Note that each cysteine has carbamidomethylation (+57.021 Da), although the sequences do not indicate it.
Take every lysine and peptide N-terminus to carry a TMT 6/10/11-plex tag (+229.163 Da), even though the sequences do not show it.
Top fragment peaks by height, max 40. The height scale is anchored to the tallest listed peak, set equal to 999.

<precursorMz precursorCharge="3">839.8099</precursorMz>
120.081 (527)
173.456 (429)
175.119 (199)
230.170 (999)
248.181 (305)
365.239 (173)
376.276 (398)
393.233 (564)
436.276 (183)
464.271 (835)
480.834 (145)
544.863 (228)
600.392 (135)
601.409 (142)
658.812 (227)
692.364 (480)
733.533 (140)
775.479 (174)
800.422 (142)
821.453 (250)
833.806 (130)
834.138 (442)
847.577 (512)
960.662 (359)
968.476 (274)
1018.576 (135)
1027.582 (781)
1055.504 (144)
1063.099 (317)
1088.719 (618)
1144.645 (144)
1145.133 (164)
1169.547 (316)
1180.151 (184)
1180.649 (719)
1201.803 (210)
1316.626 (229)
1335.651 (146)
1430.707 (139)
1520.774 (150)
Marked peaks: 376.28 is y1 +K | 733.53 is y2 +K | 847.58 is y3 +N | 960.66 is y4 +I | 480.83 is y4^2+ | 1088.72 is y5 +Q | 544.86 is y5^2+ | 1201.80 is y6 +I | 601.41 is y6^2+ | 775.48 is y9^2+ +SNF | 1027.58 is y13^2+ | 1063.10 is y14^2+ +A | 393.23 is b1 +Y | 464.27 is b2 +A | 692.36 is b4 +PM | 968.48 is b6 +FE | 1055.50 is b7 +S | 1169.55 is b8 +N | 1316.63 is b9 +F | 1018.58 is y13-H2O^2+ | 365.24 is a1 | 436.28 is a2 | 833.81 is prec-H2O^3+ | 834.14 is prec-NH3^3+ | 120.08 is imm(F) | 230.17 is intact tag
Best candidate: YAPMFESNFIQINKK
Probability: 0.99
Formula: C109[13C]12H188N23[15N]3O29S
Calculated mass: 2516.4070 Da
Error: +0.4 ppm
Cleavages seen: 12 of 14
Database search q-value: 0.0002
Protein: Golgi-associated RAB2 interactor protein 3 (GARIN3, Q8TC56)
Neutral mass: 2516.408 Da

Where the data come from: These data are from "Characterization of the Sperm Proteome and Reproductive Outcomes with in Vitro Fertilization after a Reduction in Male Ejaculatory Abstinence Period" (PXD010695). The specimen is from Homo sapiens. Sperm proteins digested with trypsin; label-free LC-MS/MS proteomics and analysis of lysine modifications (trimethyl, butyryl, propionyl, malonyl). Sample conditions: material: sperm from semen; clinical group: normal. Cleavage enzyme: trypsin. Fragmentation: HCD; instrument: Orbitrap Fusion.